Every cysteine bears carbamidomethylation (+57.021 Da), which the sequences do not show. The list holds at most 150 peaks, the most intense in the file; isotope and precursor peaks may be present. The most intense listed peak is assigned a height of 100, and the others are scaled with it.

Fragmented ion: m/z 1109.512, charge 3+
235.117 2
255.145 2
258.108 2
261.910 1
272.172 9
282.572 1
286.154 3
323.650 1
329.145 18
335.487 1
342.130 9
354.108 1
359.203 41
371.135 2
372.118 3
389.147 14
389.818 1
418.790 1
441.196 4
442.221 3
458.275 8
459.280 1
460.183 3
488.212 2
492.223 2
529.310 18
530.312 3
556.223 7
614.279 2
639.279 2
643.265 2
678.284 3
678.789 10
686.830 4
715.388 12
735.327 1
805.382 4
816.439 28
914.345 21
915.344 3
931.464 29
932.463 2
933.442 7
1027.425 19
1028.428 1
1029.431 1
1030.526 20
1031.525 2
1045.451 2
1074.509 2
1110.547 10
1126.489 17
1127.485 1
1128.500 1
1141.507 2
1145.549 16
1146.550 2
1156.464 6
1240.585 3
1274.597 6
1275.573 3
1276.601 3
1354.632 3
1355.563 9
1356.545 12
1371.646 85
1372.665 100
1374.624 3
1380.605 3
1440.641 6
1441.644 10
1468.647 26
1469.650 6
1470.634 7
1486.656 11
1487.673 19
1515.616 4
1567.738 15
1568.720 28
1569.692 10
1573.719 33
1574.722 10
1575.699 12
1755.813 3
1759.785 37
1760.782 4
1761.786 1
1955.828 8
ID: AQEIPHEGAFCDLVWSDPEDVDTWAVSPR
Confidence: 0.99
Other contenders: -
Mods: only the fixed ones; Formula: C147H212N38O49S; Calculated monoisotopic mass: 3325.4986 Da; Backbone bonds with an ion: 20 of 28; Protein: Serine/threonine-protein phosphatase (SMACR_08534, A0A8S8ZI02); Position in protein: 261-289
Assigned peaks:
int PH: 235.117
y2-NH3: 255.145
int QE: 258.108
y2: 272.172
int VW: 286.154
b3: 329.145
int DPE: 342.130
y3: 359.203
int CDL: 389.147
int PEDV: 441.196
b4: 442.221
y4: 458.275
y4 13C: 459.280
int VWSD: 488.212
y5: 529.310
y5 13C: 530.312
int PEDVD: 556.223
b12^2: 678.284
y6: 715.388
y13-NH3^2: 735.327
b7: 805.382
y7: 816.439
y8: 931.464
y8 13C: 932.463
b9: 933.442
y9: 1030.526
y9 13C: 1031.525
y10: 1145.549
y10 13C: 1146.550
y11: 1274.597
y12-NH3: 1354.632
b12: 1355.563
y12: 1371.646
b13: 1468.647
b13 13C: 1469.650
y13: 1486.656
b14: 1567.738
y14: 1573.719
y14 13C: 1574.722
y15: 1759.785
y15 13C: 1760.782
y15 13C2: 1761.786
b17: 1955.828

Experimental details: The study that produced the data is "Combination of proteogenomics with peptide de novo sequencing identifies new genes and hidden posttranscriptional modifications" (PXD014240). Sample organism: Sordaria macrospora. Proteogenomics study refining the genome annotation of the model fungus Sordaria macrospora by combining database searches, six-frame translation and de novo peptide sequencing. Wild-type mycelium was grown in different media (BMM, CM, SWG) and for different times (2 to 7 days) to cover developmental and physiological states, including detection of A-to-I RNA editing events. Recorded for this sample: strain: R19027 (wild type); genotype: wild type; genome: PRJNA391581; material: mycelium; time: 7 days; medium: BMM liquid medium; method: trypsin digestion, pH 8. The digestion used trypsin.